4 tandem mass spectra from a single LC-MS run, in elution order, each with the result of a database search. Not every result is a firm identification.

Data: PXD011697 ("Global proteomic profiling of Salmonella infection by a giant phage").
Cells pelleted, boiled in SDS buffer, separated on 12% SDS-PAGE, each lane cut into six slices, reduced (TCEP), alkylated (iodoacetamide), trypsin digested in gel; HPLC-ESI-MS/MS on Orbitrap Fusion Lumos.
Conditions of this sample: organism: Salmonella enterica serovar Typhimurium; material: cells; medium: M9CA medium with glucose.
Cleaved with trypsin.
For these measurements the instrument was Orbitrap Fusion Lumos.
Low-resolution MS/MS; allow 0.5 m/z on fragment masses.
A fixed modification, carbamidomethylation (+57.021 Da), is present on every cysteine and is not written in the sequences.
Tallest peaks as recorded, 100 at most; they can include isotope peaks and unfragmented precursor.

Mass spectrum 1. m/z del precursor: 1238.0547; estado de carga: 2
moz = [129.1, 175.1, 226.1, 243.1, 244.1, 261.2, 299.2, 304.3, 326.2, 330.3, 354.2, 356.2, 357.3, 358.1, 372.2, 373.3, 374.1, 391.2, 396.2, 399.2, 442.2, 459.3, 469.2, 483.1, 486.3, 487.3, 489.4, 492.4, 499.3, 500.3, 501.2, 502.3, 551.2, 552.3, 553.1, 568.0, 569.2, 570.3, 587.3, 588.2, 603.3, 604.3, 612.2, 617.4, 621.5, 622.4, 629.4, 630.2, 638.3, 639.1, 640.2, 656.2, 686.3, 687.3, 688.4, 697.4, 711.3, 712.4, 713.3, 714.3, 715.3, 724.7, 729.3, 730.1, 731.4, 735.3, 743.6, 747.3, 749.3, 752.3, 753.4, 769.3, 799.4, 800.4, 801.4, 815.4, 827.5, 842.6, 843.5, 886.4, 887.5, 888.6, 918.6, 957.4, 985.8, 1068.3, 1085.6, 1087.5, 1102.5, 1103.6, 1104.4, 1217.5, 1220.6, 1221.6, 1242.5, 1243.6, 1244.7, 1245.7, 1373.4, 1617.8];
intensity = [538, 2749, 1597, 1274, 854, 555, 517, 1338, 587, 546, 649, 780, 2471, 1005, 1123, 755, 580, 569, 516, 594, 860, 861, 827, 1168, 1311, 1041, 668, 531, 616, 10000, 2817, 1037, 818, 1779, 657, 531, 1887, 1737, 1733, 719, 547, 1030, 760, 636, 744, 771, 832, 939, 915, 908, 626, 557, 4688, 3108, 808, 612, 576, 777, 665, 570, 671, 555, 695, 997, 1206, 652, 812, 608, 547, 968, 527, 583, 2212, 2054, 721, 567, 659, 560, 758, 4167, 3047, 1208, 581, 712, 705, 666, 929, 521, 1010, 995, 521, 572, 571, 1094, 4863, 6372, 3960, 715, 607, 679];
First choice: [Acetyl]-SNQNTCINQMPCVSLGEPVER (confidence 0.80); or another sequence or form (confidence 0.20)
Assigned peaks: {"500.3": "y4", "1242.5": "y11", "686.3": "y6", "886.4": "y8", "887.5": "y8 isotope", "501.2": "y4 isotope", "175.1": "y1", "799.4": "y7", "569.2": "b5-H2O", "587.3": "b5", "226.1": "b2-H2O", "304.3": "y2", "486.3": "b4", "372.2": "b3", "1102.5": "b9", "730.1": "b6-NH3", "244.1": "b2", "629.4": "y5", "469.2": "b4-NH3", "612.2": "y5-NH3", "588.2": "b5 isotope", "957.4": "b8-NH3", "729.3": "b6-H2O", "354.2": "b3-H2O", "747.3": "b6"}

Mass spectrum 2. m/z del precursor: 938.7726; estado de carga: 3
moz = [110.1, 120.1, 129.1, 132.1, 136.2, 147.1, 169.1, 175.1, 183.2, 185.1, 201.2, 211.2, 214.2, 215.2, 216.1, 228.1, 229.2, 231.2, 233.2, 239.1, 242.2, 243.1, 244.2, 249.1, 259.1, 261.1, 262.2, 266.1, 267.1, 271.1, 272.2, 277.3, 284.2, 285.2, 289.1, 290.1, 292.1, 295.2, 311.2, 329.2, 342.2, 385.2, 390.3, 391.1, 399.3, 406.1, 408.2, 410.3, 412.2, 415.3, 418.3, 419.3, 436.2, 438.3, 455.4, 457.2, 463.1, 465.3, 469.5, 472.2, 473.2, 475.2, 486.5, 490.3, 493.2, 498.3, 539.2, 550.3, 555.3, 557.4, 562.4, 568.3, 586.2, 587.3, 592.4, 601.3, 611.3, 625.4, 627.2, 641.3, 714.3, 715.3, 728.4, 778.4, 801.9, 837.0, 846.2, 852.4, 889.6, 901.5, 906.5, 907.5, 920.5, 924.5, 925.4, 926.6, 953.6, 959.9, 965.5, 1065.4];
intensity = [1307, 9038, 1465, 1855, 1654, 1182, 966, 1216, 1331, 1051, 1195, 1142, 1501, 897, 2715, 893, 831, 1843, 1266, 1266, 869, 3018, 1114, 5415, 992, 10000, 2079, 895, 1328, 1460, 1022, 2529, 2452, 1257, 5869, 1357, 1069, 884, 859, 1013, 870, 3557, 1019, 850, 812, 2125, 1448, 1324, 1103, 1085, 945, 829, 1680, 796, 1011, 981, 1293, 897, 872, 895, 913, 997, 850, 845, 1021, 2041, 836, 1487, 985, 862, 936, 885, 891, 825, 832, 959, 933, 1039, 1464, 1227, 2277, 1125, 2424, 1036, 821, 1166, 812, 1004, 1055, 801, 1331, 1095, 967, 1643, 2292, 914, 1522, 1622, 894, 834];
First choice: no peptide assigned

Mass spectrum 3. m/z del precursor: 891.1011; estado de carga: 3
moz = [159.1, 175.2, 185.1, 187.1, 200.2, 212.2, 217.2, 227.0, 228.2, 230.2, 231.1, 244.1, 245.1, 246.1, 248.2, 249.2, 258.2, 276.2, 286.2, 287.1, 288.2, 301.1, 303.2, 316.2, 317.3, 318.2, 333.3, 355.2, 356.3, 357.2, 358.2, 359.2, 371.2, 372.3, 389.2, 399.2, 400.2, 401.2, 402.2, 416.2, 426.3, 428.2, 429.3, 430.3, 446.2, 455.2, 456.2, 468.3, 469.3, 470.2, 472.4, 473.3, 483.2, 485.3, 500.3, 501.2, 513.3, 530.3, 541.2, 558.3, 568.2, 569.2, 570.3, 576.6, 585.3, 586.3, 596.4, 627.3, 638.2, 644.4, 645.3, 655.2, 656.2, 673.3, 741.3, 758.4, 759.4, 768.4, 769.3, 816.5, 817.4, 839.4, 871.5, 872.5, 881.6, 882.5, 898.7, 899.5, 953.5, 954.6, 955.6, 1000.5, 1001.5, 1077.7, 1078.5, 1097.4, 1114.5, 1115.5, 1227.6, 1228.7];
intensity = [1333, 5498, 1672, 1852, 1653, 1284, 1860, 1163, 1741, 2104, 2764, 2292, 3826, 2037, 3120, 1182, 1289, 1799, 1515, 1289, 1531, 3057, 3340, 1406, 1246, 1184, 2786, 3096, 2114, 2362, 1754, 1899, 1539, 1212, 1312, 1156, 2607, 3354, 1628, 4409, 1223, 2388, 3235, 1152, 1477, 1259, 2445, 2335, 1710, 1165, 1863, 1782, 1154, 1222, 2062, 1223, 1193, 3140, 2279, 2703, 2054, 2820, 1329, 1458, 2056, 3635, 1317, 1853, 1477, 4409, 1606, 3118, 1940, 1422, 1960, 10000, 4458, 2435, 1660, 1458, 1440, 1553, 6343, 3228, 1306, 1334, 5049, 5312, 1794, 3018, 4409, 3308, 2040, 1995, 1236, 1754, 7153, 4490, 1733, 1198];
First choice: N[Deamidated]ANDGISIAQTTEGALNEINNNLQR (confidence 0.85); or NAN[Deamidated]DGISIAQTTEGALNEINNNLQR (confidence 0.10)
Assigned peaks for the first candidate: {"758.4": "y6", "1114.5": "y9", "871.5": "y7", "175.2": "y1", "1115.5": "y9 isotope", "759.4": "y6 isotope", "416.2": "y3 or b4", "644.4": "y5", "586.3": "b6", "303.2": "y2", "1000.5": "y8", "872.5": "y7 isotope", "530.3": "y4", "301.1": "b3", "569.2": "b6-NH3", "558.3": "a6 or y9++", "456.2": "b5-NH3", "768.4": "b8-H2O", "568.2": "b6-H2O", "1001.5": "y8 isotope", "627.3": "y5-NH3", "187.1": "b2", "1227.6": "y10", "645.3": "y5 isotope", "839.4": "b9-H2O", "673.3": "b7", "159.1": "a2", "570.3": "b6-NH3 isotope", "1228.7": "y10 isotope", "399.2": "y3-NH3 or b4-NH3"}

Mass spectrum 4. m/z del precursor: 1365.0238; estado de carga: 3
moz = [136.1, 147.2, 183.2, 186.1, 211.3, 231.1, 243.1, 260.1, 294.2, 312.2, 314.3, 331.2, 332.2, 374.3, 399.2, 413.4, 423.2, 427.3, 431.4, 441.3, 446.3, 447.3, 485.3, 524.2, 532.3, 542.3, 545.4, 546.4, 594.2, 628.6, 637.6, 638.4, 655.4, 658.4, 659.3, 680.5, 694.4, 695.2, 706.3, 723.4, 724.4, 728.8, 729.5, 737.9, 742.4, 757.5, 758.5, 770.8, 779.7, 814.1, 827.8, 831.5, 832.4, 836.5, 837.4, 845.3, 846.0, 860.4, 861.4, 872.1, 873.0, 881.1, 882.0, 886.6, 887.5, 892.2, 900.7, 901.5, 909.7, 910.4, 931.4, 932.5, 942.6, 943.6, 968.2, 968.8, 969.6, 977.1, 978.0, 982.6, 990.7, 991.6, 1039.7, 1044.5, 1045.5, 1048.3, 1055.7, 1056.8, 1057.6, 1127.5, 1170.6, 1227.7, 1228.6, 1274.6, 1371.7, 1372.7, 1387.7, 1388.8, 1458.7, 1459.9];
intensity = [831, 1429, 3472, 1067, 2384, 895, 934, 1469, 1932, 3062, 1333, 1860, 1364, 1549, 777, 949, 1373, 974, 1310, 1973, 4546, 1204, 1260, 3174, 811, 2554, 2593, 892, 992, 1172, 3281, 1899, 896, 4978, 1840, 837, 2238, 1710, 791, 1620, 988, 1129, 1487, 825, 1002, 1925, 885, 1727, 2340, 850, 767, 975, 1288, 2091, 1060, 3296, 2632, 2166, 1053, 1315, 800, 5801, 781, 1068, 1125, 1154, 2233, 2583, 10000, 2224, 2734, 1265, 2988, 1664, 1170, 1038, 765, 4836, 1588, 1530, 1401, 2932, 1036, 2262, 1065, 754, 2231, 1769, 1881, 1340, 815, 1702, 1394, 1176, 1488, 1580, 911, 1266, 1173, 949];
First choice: [Delta:H(2)C(2)]-ISEETHHALTELSTNAGYPITETLSGSGDLGQVLVDAIK (confidence 0.35); or another sequence or form (confidence 0.65)
Assigned peaks: {"909.7": "b17++", "881.1": "b16++", "658.4": "y6", "446.3": "y4", "845.3": "b15++", "637.6": "b11++", "942.6": "y9", "931.4": "b8", "545.4": "y5", "901.5": "y18++", "1044.5": "b9", "694.4": "b12++", "1055.7": "y10", "860.4": "b7", "757.5": "y7", "331.2": "y3", "659.3": "y6 isotope", "1056.8": "y10 isotope", "1227.7": "y12", "943.6": "y9 isotope", "723.4": "b6", "1372.7": "y14 isotope", "1371.7": "y14", "260.1": "y2", "147.2": "y1", "1228.6": "y12 isotope", "1127.5": "b10-H2O", "314.3": "y3-NH3", "832.4": "a7", "932.5": "b8 isotope", "485.3": "b4", "447.3": "y4 isotope", "1274.6": "b11", "1458.7": "y15", "1045.5": "b9 isotope", "861.4": "b7 isotope", "1039.7": "b19++", "724.4": "b6 isotope", "1459.9": "y15 isotope", "243.1": "y2-NH3 or b4++", "1387.7": "b12", "546.4": "y5 isotope", "758.5": "y7 isotope", "136.1": "imm. Y", "737.9": "b13++", "1170.6": "y11", "706.3": "b6-NH3", "1048.3": "y21-H2O++"}